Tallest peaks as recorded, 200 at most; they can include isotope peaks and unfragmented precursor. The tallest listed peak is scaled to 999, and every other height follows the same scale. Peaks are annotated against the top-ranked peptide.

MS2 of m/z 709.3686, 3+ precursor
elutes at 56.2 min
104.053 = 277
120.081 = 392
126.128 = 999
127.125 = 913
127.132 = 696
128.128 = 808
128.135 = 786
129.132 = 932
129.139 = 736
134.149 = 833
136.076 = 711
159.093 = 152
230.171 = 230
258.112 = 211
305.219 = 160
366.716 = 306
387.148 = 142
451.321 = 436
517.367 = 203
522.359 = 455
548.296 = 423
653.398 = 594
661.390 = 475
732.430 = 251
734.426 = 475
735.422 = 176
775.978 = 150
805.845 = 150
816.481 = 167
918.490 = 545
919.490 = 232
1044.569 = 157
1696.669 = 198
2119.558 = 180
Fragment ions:
- 451.321: y1
- 522.359: y2
- 653.398: y3
- 548.296: b2
- 661.390: b3
- 732.430: b4
- 918.490: b6
- 258.112: int(AAD)
- 104.053: immonium M
- 120.081: immonium F
- 136.076: immonium Y
- 126.128: reporter
- 127.125: reporter
- 127.132: reporter
- 128.128: reporter
- 128.135: reporter
- 129.132: reporter
- 129.139: reporter
- 134.149: reporter
- 919.490: b6 M+1
Peptide: (tmtpro)-DQLAADMYNFMAK(tmtpro)
Estimated confidence: near certain, 99%
PTMs: a TMTpro tag on the N-terminus and a TMTpro tag on K13; Theoretical neutral mass: 2125.0833 Da; Intensity explained: 80%; Bonds covered: 7 of 12; Protein match: Rho GTPase-activating protein 17 (Arhgap17, Q3UIA2); Neutral mass: 2125.084 Da; Residues whose order the peaks leave open: D1-Q2, A5-D6, M7-F10

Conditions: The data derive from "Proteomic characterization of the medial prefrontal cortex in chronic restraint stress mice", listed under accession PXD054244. The sample comes from Mus musculus. Cleaved with trypsin. The measurements were made on Orbitrap Fusion Lumos.